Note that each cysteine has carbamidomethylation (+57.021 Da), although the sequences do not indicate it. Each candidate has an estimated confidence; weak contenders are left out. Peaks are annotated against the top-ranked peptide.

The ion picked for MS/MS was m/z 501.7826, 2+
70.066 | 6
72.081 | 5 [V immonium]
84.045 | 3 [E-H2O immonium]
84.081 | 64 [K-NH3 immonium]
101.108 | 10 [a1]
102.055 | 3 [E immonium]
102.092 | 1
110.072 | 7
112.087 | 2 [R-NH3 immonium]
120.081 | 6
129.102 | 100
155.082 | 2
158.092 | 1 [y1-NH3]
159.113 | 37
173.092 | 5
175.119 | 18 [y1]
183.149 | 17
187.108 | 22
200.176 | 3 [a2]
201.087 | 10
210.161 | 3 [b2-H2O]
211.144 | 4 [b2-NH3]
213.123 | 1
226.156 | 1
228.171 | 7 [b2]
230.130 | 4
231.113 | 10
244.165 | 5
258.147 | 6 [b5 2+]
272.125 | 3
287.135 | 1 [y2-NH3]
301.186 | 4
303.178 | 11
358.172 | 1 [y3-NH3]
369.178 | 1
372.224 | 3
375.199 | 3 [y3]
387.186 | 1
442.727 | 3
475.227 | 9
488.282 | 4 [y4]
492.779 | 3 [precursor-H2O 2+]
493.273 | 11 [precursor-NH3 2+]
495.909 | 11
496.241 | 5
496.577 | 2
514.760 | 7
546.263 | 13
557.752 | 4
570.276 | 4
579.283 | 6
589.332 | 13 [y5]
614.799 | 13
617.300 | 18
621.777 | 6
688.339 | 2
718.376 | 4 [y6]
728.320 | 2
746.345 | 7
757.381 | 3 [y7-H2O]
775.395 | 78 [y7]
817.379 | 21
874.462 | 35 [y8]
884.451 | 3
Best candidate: KVGETLAER
Match probability: 99%
Mods: none
Chemical formula: C42H75N13O15
Calculated mass: 1001.5506 Da
Precursor error: +0.1 ppm
Matched intensity: 42%
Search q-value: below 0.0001
Neutral mass: 1001.551 Da
Residues the ladder does not order: A7-E8
Another precursor seems to contribute: SVAEAAGDAGR (2+, m/z 502.24): b2 187.108, y3 303.178, b4 387.186, y5 475.227, y6 546.263, y7 617.300, y8 746.345, y9 817.379

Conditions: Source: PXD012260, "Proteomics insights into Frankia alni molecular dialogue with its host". Biological source: Frankia alni ACN14a. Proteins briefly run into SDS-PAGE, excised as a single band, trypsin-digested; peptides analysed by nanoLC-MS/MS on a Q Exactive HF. Sample conditions: strain: ACN14a. Protease for the digest: trypsin.